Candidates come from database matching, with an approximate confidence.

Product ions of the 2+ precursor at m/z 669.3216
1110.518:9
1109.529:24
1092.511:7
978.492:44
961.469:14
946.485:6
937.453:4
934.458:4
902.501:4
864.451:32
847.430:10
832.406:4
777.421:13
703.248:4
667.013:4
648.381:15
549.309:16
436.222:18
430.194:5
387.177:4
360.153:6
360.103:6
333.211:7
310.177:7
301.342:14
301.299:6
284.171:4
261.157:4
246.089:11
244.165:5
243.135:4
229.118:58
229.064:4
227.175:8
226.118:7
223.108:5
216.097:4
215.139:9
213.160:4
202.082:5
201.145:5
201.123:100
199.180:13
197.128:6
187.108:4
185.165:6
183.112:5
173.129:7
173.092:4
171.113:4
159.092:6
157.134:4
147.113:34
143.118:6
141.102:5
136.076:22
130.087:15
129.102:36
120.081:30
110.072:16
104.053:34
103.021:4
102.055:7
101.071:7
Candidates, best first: {"DLMNSEVICSVK": "high, 90%"}
Modifications: none; Chemical formula: C55H96N14O20S2; Precursor mass error: -6.0 ppm; Intensity explained: 66%; Precursor neutral mass: 1336.629 Da; Order taken from the database: D1-L2, S10-V11
Annotated peaks: immonium E (102.055); immonium M (104.053); y1-H2O (129.102); y1-NH3 (130.087); y1 (147.113); VI-CO internal (185.165); SV internal (187.108); a2 (201.123); NS internal (202.082); VI internal (213.160); b2 (229.118); MN internal (246.089); y3 (333.211); b3 (360.153); NSEV internal (430.194); y4 (436.222); y5 (549.309); y6 (648.381); y7 (777.421); y8-NH3 (847.430); y8 (864.451); y9-NH3 (961.469); y9 (978.492); y10-NH3 (1092.511); y10 (1109.529)

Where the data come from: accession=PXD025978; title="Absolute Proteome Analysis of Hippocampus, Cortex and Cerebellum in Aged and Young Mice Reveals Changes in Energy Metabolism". Organism of origin: Mus musculus. Conditions of this sample: strain: C57BL/10J; extract: SDS lysate, MED FASP LysC and trypsin digest. Protease: trypsin. Instrument used: Q Exactive HF. Fragmentation used: HCD.